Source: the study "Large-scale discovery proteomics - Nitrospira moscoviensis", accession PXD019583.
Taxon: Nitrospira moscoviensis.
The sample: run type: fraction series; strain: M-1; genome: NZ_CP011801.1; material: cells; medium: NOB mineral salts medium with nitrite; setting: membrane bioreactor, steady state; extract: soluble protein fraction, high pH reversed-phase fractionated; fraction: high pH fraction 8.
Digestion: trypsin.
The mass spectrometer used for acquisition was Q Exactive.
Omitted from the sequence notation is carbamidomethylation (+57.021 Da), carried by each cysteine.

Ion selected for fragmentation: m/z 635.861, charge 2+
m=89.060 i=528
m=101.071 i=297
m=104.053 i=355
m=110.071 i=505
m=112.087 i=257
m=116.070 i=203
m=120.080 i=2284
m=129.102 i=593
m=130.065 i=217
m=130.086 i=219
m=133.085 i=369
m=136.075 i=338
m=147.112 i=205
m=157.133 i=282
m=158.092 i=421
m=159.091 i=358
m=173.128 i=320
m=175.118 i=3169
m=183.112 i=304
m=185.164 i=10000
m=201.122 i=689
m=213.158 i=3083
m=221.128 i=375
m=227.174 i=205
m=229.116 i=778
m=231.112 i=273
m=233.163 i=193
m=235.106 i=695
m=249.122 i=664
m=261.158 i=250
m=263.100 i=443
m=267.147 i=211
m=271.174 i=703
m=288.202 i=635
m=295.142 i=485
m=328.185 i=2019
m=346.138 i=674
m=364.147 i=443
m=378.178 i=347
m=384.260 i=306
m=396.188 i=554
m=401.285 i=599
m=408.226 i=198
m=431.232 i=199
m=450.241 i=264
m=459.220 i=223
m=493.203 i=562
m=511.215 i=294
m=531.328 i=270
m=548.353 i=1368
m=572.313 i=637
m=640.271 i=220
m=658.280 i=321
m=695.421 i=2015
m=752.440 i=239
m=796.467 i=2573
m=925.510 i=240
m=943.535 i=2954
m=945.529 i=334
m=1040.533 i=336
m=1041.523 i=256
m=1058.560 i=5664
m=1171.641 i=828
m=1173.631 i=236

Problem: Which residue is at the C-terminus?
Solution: Arginine [R].

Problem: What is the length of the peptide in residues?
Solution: It has 10 residues.

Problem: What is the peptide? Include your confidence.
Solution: VLDFTFFILR
Match probability: 0.99

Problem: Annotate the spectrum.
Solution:
| m/z | ion |
|---|---|
| 175.118 | y1 |
| 288.202 | y2 |
| 401.285 | y3 |
| 548.353 | y4 |
| 695.421 | y5 |
| 796.467 | y6 |
| 943.535 | y7 |
| 1058.560 | y8 |
| 1171.641 | y9 |
| 213.158 | b2 |
| 328.185 | b3 |
| 158.092 | y1-NH3 |
| 271.174 | y2-NH3 |
| 384.260 | y3-NH3 |
| 531.328 | y4-NH3 |
| 185.164 | a2 |
| 201.122 | int. LD-CO |
| 221.128 | int. FT-CO |
| 227.174 | int. IL |
| 229.116 | int. LD |
| 231.112 | int. FT-H2O |
| 233.163 | int. FI-CO |
| 235.106 | int. DF-CO |
| 249.122 | int. FT |
| 261.158 | int. FI |
| 263.100 | int. DF |
| 267.147 | int. FF-CO |
| 295.142 | int. FF |
| 346.138 | int. DFT-H2O |
| 364.147 | int. DFT |
| 378.178 | int. FTF-H2O |
| 396.188 | int. FTF |
| 408.226 | int. FFI |
| 511.215 | int. DFTF |
| 112.087 | imm R-NH3 |
| 120.080 | imm F |

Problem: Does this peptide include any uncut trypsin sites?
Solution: No missed cleavages.